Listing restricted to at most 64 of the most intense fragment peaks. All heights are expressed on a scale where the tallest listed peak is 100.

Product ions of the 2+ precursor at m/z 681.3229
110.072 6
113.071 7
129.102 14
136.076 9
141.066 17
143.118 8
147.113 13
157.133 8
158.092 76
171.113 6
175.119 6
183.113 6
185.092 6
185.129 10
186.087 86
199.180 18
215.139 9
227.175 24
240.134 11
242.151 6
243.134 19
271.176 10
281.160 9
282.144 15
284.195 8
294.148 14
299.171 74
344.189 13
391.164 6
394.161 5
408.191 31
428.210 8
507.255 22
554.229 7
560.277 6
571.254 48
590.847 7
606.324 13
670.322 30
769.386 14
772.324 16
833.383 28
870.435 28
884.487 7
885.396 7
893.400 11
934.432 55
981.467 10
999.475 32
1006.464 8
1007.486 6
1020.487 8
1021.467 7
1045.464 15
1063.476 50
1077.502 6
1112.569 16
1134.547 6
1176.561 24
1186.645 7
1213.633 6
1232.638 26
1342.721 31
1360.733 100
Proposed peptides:
1) NALETYVYNM[Oxidation]K (confidence 0.99)
Monoisotopic mass: 1360.6333 Da; Intensity explained: 66%; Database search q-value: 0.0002; Measured neutral mass: 1360.631 Da; Stretches of unproven order: N1-A2
Labelled peaks:
186.087	b(2)
158.092	a(2)
299.171	b(3)
934.432	y(7)
1063.476	y(8)
571.254	y(4)
999.475	y(8)-CH4SO
408.191	y(3)
670.322	y(5)
833.383	y(6)
870.435	y(7)-CH4SO
1176.561	y(9)
507.255	y(4)-CH4SO
243.134	internal LE
1112.569	y(9)-CH4SO
282.144	b(3)-NH3
1045.464	y(8)-H2O
769.386	y(6)-CH4SO
129.102	y(1)-H2O
294.148	y(2)
147.113	y(1)
606.324	y(5)-CH4SO
185.129	internal AL
271.176	a(3)
215.139	internal LE-CO
281.160	b(3)-H2O
136.076	imm Y
428.210	b(4)
157.133	internal AL-CO
554.229	y(4)-NH3
391.164	y(3)-NH3
394.161	internal ETY

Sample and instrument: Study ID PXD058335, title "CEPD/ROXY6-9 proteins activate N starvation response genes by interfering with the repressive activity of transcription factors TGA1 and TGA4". The sample originates from Arabidopsis thaliana. Sample conditions: strain: Col-0; material: root; treatment: biotin 150 µM, 1 h; extract: streptavidin pull-down of biotinylated proteins. Enzymatic digestion was performed using trypsin. Measurements were performed with Q Exactive HF as the instrument. Fragment peaks have been charge-reduced to 1+ wherever their charge could be determined.